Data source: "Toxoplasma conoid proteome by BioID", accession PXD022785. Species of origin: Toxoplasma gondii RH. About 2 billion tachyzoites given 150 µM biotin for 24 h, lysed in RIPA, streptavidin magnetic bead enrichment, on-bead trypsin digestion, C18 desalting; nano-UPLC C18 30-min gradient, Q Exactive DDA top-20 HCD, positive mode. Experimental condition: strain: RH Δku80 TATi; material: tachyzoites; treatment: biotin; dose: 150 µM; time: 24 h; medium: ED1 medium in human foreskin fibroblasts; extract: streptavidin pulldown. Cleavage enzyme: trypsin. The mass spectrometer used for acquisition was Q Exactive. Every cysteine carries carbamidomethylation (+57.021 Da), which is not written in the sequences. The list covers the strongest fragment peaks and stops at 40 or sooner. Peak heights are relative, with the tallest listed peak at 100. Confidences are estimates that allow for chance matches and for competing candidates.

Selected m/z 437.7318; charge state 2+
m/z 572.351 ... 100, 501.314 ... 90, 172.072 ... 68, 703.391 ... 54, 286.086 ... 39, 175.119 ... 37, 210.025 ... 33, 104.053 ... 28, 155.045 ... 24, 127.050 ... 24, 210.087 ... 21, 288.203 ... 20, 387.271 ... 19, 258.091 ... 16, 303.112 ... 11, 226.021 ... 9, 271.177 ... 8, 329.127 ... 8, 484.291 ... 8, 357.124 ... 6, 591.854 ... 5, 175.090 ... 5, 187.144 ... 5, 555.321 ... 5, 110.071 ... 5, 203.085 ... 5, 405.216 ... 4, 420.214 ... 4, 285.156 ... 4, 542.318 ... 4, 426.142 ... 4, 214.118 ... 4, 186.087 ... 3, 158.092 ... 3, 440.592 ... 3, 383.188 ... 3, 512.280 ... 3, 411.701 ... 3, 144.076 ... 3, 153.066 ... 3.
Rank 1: GNMANVIR (0.99)
Mods: none; Formula: C35H63N13O11S; Theoretical neutral mass: 873.4491 Da; Error: -0.0 ppm; Intensity explained: 77%; Cleavages seen: 6 of 7; Source protein: ADP/ATP translocase (BN1205_001930, B9PRA8); Position in protein: 91-98; Species: Toxoplasma gondii; Precursor neutral mass: 873.449 Da; Order taken from the database: G1-N2
What each peak is:
mz,ion
572.351,y5
501.314,y4
172.072,b2
703.391,y6
286.086,b3-NH3
175.119,y1
104.053,M immonium
155.045,b2-NH3
288.203,y2
387.271,y3
303.112,b3
271.177,y2-NH3
484.291,y4-NH3
357.124,b4-NH3
175.090,int(MA-CO)
555.321,y5-NH3
203.085,int(MA)
285.156,int(ANV)
214.118,int(NV)
186.087,int(AN)
158.092,y1-NH3
144.076,a2